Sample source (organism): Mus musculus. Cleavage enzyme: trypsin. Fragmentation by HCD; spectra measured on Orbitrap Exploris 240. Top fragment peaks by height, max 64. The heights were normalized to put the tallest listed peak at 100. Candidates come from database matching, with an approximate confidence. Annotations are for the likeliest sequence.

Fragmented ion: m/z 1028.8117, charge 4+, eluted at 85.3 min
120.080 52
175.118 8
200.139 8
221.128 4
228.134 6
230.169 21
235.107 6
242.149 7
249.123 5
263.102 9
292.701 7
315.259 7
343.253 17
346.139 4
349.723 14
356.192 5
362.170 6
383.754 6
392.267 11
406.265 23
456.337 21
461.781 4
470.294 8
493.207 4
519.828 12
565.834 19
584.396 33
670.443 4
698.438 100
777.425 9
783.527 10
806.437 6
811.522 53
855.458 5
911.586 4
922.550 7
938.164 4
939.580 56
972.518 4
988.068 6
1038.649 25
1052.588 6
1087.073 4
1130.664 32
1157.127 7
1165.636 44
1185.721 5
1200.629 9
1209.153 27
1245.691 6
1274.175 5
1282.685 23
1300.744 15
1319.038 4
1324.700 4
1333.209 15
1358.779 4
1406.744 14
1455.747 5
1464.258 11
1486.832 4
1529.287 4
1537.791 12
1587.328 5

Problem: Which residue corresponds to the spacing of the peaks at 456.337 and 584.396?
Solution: Gap: 128.059 | Match: glutamine (Q) | Residue mass: 128.059

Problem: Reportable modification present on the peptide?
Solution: Yes. What should be reported: a TMT 6/10/11-plex tag on the N-terminus, a TMT 6/10/11-plex tag on K18 and a TMT 6/10/11-plex tag on K25.

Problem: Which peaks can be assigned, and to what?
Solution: 175.118 (y1); 1130.664 (y7); 565.834 (y7++); 1245.691 (y8); 1358.779 (y9); 1486.832 (y10); 922.550 (y11++); 988.068 (y12++); 1052.588 (y13++); 1165.636 (y15++); 777.425 (y15+++); 1209.153 (y16++); 806.437 (y16+++); 1282.685 (y17++); 855.458 (y17+++); 1333.209 (y18++); 1406.744 (y19++); 938.164 (y19+++); 1464.258 (y20++); 1537.791 (y21++); 1587.328 (y22++); 343.253 (b1); 456.337 (b2); 584.396 (b3); 698.438 (b4); 811.522 (b5); 939.580 (b6); 1038.649 (b7); 1185.721 (b8); 1300.744 (b9); 1157.127 (y15-NH3++); 1200.629 (y16-NH3++); 1274.175 (y17-NH3++); 1324.700 (y18-NH3++); 1455.747 (y20-NH3++); 1529.287 (y21-NH3++); 315.259 (a1); 670.443 (a4); 783.527 (a5); 911.586 (a6); 200.139 (NI-CO internal); 221.128 (FT-CO internal); 228.134 (NI internal); 235.107 (FS internal); 242.149 (LQ internal); 249.123 (FT internal); 263.102 (FD internal); 356.192 (LQN internal); 362.170 (VFD internal); 120.080 (Imm-F); 230.169 (intact tag)

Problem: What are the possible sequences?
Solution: [+229.1629]-ILQNIQVFDFTFSPEEMK[+229.1629]QLDALNK[+229.1629]NWR
Posterior probability: 99%

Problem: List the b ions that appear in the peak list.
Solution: b1, b2, b3, b4, b5, b6, b7, b8 and b9.